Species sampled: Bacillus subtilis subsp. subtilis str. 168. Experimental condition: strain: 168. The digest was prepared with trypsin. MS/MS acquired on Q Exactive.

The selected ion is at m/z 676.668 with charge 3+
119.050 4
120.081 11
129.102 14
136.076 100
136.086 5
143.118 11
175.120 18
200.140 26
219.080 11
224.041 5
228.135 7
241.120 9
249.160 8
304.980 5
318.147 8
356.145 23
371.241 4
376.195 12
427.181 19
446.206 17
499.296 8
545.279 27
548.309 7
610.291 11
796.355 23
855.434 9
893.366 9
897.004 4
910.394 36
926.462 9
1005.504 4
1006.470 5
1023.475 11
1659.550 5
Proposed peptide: NIM(+15.99)AVPTVYLNGESFGSGR (prob. 99%)
Monoisotopic mass: 2026.9782 Da; Cleavages seen: 9 of 18; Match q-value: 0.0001; Protein match: NADH dehydrogenase (ahpF, P42974); Location: 166-184; Organism: Bacillus subtilis; Neutral mass: 2026.982 Da; Residues the ladder does not order: N1-I2, M3-A4, P6-Y9, G12-E13, S14-F15, G16-G18
Peak annotations: imm F at 120.081, imm Y at 136.076, y1 at 175.120, a2 at 200.140, internal M(+15.99)A at 219.080, b2 at 228.135, internal M(+15.99)AV at 318.147, y4 at 376.195, b4 at 446.206, b5 at 545.279, y6 at 610.291, y8 at 796.355, y9-NH3 at 893.366, y9 at 910.394, b9 at 1005.504, y10-NH3 at 1006.470, y10 at 1023.475